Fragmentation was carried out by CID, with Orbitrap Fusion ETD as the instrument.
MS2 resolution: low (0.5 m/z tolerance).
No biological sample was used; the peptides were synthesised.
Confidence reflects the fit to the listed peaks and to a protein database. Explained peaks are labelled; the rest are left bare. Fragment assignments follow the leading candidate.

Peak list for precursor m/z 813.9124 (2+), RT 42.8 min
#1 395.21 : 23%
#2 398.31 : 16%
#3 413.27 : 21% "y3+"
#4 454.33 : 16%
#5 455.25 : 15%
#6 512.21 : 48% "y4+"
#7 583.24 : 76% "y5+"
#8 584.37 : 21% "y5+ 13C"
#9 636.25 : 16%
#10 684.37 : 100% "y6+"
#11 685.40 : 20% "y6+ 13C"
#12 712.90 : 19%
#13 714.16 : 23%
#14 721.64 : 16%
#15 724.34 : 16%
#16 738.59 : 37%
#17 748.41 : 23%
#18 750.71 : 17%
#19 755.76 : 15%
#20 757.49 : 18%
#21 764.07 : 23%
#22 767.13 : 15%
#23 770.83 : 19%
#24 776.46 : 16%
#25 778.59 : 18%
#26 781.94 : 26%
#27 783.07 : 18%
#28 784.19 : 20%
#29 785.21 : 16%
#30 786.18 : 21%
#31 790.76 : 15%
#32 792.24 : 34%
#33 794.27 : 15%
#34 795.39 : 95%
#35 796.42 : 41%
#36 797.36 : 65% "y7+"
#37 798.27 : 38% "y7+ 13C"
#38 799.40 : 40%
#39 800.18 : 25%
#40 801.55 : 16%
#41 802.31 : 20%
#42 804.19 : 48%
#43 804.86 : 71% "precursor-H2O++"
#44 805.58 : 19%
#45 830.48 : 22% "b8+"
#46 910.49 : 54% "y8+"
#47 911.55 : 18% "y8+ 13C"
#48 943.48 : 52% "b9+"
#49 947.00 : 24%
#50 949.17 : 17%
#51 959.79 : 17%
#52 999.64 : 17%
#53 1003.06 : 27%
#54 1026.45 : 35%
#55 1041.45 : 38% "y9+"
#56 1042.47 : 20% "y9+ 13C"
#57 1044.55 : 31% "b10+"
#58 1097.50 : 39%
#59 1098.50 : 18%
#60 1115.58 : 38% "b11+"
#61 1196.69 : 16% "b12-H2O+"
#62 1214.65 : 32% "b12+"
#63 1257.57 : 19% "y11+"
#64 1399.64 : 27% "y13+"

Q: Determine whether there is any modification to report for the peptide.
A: No modifications to list.

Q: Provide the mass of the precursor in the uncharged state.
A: 1625.810 Da, obtained as 2 × (m/z − 1.00728).

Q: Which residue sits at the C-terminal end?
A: H = histidine.

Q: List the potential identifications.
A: VQAASEMLLTAVQEH 99%

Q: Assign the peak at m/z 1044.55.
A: That's b10+ at m/z 1044.55, in other words the first 10 residues (VQAASEMLLT), charge 1+.

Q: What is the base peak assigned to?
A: That peak, m/z 684.37, is y6+: the last 6 residues (TAVQEH), charge 1+.

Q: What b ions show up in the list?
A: b8, b9, b10, b11 and b12.

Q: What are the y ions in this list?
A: y3, y4, y5, y6, y7, y8, y9, y11 and y13.